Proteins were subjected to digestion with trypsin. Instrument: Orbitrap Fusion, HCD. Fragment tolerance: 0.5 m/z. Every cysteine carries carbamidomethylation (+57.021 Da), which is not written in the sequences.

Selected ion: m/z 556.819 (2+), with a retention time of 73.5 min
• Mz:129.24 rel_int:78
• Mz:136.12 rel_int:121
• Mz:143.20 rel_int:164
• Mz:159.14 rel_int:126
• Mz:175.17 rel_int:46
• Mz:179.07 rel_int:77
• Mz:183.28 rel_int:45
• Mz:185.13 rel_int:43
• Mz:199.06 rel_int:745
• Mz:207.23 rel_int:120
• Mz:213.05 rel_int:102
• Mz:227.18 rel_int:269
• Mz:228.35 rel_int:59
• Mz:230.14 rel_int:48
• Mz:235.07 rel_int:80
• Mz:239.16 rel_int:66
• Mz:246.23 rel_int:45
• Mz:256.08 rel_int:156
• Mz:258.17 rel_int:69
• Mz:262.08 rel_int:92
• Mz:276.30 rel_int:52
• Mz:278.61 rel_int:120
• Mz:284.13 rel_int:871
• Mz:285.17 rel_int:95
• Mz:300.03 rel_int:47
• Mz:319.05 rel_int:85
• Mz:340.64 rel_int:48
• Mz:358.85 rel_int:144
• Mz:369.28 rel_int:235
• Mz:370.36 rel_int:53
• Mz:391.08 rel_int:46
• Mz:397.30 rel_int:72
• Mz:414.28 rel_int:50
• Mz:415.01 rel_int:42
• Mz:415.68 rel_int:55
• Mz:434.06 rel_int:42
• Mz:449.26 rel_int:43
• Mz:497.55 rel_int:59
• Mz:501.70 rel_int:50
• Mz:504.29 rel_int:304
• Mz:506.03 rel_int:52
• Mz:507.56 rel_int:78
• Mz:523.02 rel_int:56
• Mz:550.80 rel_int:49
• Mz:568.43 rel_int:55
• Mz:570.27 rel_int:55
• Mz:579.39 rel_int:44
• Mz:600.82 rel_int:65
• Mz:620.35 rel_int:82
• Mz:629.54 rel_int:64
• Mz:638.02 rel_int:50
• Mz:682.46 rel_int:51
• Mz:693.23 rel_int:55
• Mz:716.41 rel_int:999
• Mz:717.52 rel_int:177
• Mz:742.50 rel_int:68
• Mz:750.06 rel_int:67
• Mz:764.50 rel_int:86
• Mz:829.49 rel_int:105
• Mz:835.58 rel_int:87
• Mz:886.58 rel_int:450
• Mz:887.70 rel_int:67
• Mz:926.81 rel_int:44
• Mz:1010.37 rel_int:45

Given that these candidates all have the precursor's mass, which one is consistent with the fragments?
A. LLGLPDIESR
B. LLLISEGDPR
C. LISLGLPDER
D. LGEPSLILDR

Which one? A, LLGLPDIESR. b and y ions matched in the spectrum: 12 for A, 4 for B, 4 for C and 6 for D.

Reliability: 0.99
Fragment ions: 175.17 -> y1; 262.08 -> y2; 391.08 -> y3; 504.29 -> y4; 716.41 -> y6; 358.85 -> y6²⁺; 829.49 -> y7; 886.58 -> y8; 227.18 -> b2; 284.13 -> b3; 397.30 -> b4; 199.06 -> a2; 256.08 -> a3; 369.28 -> a4; 717.52 -> y6 iso1; 887.70 -> y8 iso1